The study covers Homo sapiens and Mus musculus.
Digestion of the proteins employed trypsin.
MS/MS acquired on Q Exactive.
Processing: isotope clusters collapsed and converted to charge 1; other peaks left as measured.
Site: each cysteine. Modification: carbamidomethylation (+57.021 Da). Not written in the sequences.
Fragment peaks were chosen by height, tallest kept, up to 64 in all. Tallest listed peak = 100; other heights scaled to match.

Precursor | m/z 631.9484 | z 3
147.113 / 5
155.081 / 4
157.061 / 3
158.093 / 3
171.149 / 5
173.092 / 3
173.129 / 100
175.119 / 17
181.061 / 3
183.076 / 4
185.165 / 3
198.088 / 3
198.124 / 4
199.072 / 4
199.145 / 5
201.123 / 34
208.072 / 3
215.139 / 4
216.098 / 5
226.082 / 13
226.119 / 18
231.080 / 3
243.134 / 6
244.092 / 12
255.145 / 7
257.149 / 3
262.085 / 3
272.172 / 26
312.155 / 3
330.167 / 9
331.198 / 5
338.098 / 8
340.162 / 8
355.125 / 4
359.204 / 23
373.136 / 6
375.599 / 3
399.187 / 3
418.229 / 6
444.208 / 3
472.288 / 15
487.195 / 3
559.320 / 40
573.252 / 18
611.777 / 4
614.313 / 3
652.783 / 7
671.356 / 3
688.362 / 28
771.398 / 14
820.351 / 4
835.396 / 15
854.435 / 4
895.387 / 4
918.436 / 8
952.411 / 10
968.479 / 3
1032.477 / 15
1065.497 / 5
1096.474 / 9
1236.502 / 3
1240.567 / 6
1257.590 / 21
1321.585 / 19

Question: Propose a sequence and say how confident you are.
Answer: SLENEPQNM[Oxidation]M[Oxidation]ESLSPR
Assignment confidence: near certain

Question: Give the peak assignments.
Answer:
158.09 y1-NH3
173.13 a2
175.12 y1
198.12 internal PQ-CO
201.12 b2
215.14 internal LE-CO
216.10 internal EN-CO
226.08 internal EN-H2O
226.12 internal PQ
243.13 internal LE
244.09 internal EN
255.15 y2-NH3
262.09 internal NM[Oxidation]
272.17 y2
312.16 b3-H2O
330.17 b3
340.16 internal PQN
355.13 internal ENE-H2O
359.20 y3
373.14 internal ENE
444.21 b4
472.29 y4
487.20 internal PQNM[Oxidation]
559.32 y5
573.25 b5
652.78 y11-NH3^2+
688.36 y6
771.40 y7-CH4SO
835.40 y7
895.39 b8-NH3
918.44 y8-CH4SO
1032.48 y9-CH4SO
1096.47 y9
1257.59 y11-CH4SO
1321.59 y11

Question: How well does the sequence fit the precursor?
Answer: Theory gives m/z 631.9488; the error is then -0.6 ppm.

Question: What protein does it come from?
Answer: Pleckstrin homology-like domain family B member 2 (Phldb2, Q8K1N2, Mus musculus), residues 26 to 41.

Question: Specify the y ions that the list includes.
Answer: y1, y2, y3, y4, y5, y6, y7, y9 and y11.